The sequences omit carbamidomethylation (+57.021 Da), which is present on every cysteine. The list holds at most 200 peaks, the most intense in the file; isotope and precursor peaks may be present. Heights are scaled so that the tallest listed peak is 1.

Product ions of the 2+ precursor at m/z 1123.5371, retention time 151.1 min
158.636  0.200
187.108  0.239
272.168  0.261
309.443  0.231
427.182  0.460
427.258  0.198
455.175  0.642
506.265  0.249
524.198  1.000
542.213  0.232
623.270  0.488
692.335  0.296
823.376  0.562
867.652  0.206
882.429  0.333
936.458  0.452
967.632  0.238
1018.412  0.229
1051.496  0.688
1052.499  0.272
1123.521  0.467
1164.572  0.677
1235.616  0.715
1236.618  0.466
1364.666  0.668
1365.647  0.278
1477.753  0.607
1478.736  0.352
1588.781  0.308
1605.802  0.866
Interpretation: [-17.0265]-QEDVSVQLEALDIMADMLSR
ID confidence: 99%
Molecular formula: C94H156N24O35S2
Calculated monoisotopic mass: 2245.0606 Da
Cleavages seen: 11 of 19
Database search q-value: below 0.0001
Neutral mass: 2245.060 Da
Order not fixed by the main ion series: Q1-V4, A15-R20
Peaks accounted for: internal-VS 187.11, a4 427.18, internal-LEAL 427.26, b4 455.18, b5-H2O 524.20, b5 542.21, b6-H2O 623.27, y6 692.34, y7 823.38, b8 882.43, y8 936.46, y9 1051.50, y9 M+1 1052.50, y10 1164.57, y11 1235.62, y11 M+1 1236.62, y12 1364.67, y13 1477.75, y14-NH3 1588.78, y14 1605.80

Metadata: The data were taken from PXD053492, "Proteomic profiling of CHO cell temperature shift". Sample from Cricetulus griseus. Experimental condition: strain: CHO-K1 (monoclonal antibody producing); material: cells; medium: SFM-II; treatment: 37 °C (no shift). Digestion enzyme: trypsin. MS instrument: Orbitrap Eclipse | fragmentation: HCD.